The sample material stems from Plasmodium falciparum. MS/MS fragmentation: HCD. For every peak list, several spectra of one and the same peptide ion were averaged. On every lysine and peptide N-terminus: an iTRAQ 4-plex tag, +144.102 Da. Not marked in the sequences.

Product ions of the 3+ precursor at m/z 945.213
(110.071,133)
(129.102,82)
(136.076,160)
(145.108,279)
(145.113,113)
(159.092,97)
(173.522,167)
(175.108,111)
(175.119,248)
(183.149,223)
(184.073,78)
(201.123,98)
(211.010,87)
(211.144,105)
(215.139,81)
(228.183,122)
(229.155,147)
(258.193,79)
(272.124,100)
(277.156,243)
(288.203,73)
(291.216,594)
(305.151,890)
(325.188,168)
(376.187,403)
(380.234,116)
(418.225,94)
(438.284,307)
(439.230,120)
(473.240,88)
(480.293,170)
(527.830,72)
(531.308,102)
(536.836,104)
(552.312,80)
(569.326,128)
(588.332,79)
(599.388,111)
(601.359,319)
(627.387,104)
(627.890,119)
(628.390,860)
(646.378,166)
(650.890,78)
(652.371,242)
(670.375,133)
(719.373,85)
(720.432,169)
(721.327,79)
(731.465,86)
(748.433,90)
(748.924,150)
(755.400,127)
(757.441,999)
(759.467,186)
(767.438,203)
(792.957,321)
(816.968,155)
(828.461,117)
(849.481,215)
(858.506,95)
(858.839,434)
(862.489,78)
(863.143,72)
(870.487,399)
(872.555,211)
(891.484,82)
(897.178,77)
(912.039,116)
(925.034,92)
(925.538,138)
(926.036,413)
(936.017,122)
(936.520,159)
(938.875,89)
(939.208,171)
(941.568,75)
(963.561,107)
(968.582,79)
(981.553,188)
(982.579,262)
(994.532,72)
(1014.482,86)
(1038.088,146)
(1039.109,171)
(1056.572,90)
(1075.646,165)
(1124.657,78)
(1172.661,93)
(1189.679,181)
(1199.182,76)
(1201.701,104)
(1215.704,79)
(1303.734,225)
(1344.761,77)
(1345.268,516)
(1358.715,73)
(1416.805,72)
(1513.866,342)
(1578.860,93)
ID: DKNLISLEVYDKILSTMFK (0.99)
Modified residues: only the fixed ones; Formula: C119[13C]12H217N27[15N]4O35S; Calculated monoisotopic mass: 2832.6158 Da; Explained intensity: 41%; Cleavages seen: 16 of 18; Stretches of unproven order: K2-N3, Y10-D11
Ions assigned: imm Y (136.076) | whole tag (145.108) | y1 (291.216) | b4²⁺ (380.234) | y2 (438.284) | b6²⁺ (480.293) | b7-H2O²⁺ (527.830) | b7²⁺ (536.836) | y3 (569.326) | b8²⁺ (601.359) | y8²⁺ (628.390) | b3 (646.378) | b9²⁺ (650.890) | y4-H2O (652.371) | y4 (670.375) | a4 (731.465) | b4 (759.467) | y10²⁺ (767.438) | y11²⁺ (816.968) | y18³⁺ (858.839) | y6 (870.487) | b5 (872.555) | b12²⁺ (926.036) | parent-H2O³⁺ (939.208) | b6-H2O (941.568) | y14²⁺ (981.553) | b13²⁺ (982.579) | y15²⁺ (1038.088) | b14²⁺ (1039.109) | b16-NH3²⁺ (1124.657) | b17-H2O²⁺ (1189.679) | b8 (1201.701) | b11 (1578.860)